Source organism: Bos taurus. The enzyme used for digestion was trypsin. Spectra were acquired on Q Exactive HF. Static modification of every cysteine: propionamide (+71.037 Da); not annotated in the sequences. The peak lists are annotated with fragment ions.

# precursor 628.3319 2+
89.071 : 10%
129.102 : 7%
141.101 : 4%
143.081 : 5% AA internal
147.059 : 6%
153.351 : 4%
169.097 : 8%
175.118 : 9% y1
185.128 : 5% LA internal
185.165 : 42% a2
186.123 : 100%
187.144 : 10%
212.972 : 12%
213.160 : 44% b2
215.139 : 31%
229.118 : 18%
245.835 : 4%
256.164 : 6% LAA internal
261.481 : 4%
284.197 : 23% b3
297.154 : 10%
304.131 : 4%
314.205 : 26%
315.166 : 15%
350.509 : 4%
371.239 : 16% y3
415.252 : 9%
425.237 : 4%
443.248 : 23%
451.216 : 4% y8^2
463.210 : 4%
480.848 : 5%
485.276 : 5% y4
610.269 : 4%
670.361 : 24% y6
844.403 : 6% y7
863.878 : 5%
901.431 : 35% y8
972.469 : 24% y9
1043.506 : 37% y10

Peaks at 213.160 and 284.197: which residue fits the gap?
The residue mass of alanine (A) is 71.037, which matches the gap of 71.037.

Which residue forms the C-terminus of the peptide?
R, arginine.

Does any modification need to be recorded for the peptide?
Modifications to report: none.

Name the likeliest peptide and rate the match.
1. VLAAGCGQNPVR, 0.99

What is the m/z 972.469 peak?
The ion y9 accounts for m/z 972.469: the last 9 residues (AGCGQNPVR), charge 1+.

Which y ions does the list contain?
y1, y3, y4, y6, y7, y8, y9 and y10.